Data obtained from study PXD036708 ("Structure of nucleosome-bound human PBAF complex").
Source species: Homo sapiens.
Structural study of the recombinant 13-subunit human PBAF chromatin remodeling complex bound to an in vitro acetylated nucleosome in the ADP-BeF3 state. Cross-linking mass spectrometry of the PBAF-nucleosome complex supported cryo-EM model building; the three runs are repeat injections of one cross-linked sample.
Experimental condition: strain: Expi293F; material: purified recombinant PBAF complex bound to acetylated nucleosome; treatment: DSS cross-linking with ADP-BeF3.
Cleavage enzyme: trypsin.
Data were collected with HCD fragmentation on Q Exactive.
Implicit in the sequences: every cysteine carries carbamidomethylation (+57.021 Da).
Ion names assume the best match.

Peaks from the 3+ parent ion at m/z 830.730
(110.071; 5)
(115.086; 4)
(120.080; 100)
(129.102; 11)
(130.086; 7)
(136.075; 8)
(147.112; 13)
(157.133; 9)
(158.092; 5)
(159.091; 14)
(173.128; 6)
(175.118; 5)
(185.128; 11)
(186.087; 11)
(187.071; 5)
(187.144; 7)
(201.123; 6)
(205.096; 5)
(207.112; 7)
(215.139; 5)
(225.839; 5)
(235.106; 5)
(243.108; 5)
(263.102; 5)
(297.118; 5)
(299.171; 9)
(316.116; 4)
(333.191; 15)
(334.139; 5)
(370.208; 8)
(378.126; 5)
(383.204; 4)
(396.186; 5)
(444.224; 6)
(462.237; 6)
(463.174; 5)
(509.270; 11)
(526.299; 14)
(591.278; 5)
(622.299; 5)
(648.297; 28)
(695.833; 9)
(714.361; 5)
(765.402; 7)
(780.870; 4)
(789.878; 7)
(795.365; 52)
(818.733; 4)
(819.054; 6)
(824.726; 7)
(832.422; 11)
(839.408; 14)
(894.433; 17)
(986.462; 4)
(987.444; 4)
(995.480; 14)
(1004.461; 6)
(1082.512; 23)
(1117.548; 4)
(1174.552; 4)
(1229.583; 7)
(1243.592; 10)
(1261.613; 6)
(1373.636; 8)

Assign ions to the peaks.
120.080	imm. F
129.102	y1-18
130.086	y1-17
147.112	y1
157.133	a2
158.092	internal AN-28
159.091	imm. W
173.128	internal TV-28
185.128	b2
186.087	internal AN
187.071	internal GE
187.144	internal TL-28
201.123	internal TV
205.096	internal FG
207.112	internal SF-28
215.139	internal TL
235.106	internal SF
243.108	internal NAG
263.102	internal FD
299.171	b3
333.191	y2
334.139	internal FGE
370.208	b4
378.126	internal FDD
444.224	y3-18
462.237	y3
509.270	b6-17
526.299	b6
591.278	y4
648.297	y5
795.365	y6
824.726	parent-18^3
894.433	y7
986.462	b10-18
987.444	b10-17
995.480	y8
1004.461	b10
1082.512	y9
1117.548	b11
1229.583	y10
1243.592	b13-18
1261.613	b13
1373.636	y12

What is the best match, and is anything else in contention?
LANAGVFDDTLGSFSTVFGEEWK - 0.99

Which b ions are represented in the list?
b2, b3, b4, b6, b10, b11 and b13.

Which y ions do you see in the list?
y1, y2, y3, y4, y5, y6, y7, y8, y9, y10 and y12.

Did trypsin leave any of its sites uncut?
None were missed.